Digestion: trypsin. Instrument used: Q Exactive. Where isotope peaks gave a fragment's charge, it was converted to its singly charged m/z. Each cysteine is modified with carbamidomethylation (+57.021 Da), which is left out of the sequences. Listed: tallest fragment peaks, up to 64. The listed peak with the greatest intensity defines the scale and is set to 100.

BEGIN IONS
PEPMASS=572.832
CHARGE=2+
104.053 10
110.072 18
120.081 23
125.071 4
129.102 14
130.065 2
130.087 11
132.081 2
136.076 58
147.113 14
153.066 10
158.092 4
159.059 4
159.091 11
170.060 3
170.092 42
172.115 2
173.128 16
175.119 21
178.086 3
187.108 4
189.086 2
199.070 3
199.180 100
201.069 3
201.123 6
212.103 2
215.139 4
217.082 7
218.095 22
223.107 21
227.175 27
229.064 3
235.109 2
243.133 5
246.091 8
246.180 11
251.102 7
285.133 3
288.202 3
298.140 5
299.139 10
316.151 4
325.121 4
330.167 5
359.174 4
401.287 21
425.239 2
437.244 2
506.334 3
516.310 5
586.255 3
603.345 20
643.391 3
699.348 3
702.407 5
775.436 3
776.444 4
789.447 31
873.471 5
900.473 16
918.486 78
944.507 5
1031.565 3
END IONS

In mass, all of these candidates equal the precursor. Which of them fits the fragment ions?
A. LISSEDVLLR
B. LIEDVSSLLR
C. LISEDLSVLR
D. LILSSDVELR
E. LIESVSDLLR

Candidate E: LIESVSDLLR. Matches (b and y ions) = 6 for A, 7 for B, 6 for C, 6 for D and 10 for E.

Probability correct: 99%
Interpreted peaks:
y(1)-17 158.092
y(1) 175.119
SV internal 187.108
ES-28 internal 189.086
ES-18 internal 199.070
a(2) 199.180
IE-28 internal 215.139
ES internal 217.082
b(2) 227.175
IE internal 243.133
y(2) 288.202
ESV-18 internal 298.140
ESV internal 316.151
IES internal 330.167
y(3) 401.287
b(4)-18 425.239
y(4) 516.310
y(5) 603.345
y(6) 702.407
y(7) 789.447
y(8)-18 900.473
y(8) 918.486
y(9) 1031.565